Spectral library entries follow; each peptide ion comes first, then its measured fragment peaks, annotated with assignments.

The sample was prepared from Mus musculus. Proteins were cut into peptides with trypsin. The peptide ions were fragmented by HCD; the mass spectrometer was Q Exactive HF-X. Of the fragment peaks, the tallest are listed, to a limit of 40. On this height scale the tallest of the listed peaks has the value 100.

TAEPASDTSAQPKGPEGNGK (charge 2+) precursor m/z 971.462
pico 145.097 intens. 19 <a2>
pico 169.097 intens. 6 <PA internal>
pico 173.092 intens. 33 <b2>
pico 204.135 intens. 6 <y2>
pico 227.103 intens. 4 <EP internal>
pico 256.129 intens. 6 <PAS internal>
pico 302.134 intens. 14 <b3>
pico 371.157 intens. 19 <PASD internal>
pico 375.196 intens. 16 <y4>
pico 470.225 intens. 6 <b5>
pico 472.207 intens. 7 <PASDT internal>
pico 557.257 intens. 4 <b6>
pico 601.294 intens. 10 <y6>
pico 612.264 intens. 4
pico 641.293 intens. 4 <y7-NH3>
pico 658.316 intens. 30 <y7>
pico 672.287 intens. 5 <b7>
pico 736.854 intens. 6 <y15++>
pico 737.352 intens. 6 <y15++ M+1>
pico 740.322 intens. 5
pico 746.441 intens. 7
pico 758.334 intens. 13
pico 820.897 intens. 100 <y17++>
pico 883.463 intens. 77 <y9>
pico 885.433 intens. 16
pico 940.924 intens. 17
pico 962.955 intens. 11 <prec-NH3++>
pico 1011.530 intens. 7 <y10>
pico 1041.451 intens. 4 <b11-H2O>
pico 1059.447 intens. 11 <b11>
pico 1060.464 intens. 4
pico 1082.554 intens. 9 <y11>
pico 1169.587 intens. 13 <y12>
pico 1266.582 intens. 4 <b13-H2O>
pico 1270.638 intens. 19 <y13>
pico 1341.619 intens. 6 <b14>
pico 1385.656 intens. 9 <y14>
pico 1472.708 intens. 12 <y15>
pico 1543.725 intens. 5 <y16>
pico 1640.786 intens. 19 <y17>
Confidence: secure